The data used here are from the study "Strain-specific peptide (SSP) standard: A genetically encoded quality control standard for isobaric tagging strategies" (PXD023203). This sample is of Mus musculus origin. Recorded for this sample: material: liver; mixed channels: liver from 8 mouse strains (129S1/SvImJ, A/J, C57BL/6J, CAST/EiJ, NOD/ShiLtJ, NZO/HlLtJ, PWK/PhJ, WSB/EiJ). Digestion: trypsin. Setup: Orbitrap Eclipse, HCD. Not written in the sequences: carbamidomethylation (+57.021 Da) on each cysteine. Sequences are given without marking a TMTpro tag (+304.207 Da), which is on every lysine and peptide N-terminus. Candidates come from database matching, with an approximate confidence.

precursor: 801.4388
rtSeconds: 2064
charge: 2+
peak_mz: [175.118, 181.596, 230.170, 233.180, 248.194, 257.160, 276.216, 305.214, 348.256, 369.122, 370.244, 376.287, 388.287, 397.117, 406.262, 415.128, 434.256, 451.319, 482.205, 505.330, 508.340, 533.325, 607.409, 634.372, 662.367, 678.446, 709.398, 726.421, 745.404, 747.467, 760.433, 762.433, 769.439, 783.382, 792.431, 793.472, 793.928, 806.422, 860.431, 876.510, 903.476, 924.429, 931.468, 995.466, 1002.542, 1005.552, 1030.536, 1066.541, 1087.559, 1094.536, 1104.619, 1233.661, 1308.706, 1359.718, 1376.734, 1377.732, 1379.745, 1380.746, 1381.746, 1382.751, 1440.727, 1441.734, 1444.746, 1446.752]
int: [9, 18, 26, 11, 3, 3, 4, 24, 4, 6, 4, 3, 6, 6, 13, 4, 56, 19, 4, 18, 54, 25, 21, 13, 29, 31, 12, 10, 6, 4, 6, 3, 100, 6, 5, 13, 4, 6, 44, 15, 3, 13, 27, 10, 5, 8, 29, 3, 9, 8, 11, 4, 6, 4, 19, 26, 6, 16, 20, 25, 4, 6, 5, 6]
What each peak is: 305.214 [whole tag], 406.262 [a1], 434.256 [b1], 451.319 [y1], 505.330 [a2], 508.340 [y2], 533.325 [b2], 607.409 [y3], 634.372 [a3], 662.367 [b3], 678.446 [y4], 745.404 [b4-CH4SO], 769.439 [parent-CH4SO++], 792.431 [parent-H2O++], 793.472 [y5], 860.431 [b5-CH4SO], 876.510 [y6-CH4SO], 924.429 [b5], 931.468 [b6-CH4SO], 995.466 [b6], 1005.552 [y7-CH4SO], 1030.536 [b7-CH4SO], 1066.541 [a7], 1087.559 [b8-CH4SO], 1094.536 [b7], 1104.619 [y8-CH4SO]
Putative IDs:
* EVEM[Oxidation]DAVGK, firm, 99%
Modifications: oxidation on M4; Elemental formula: C56[13C]14H118N12[15N]4O23S; Theoretical neutral mass: 1600.8628 Da; Backbone bonds with an ion: 8 of 8; Source protein: Carbamoyl-phosphate synthase [ammonia], mitochondrial (Cps1, Q8C196); Protein positions: 1175-1183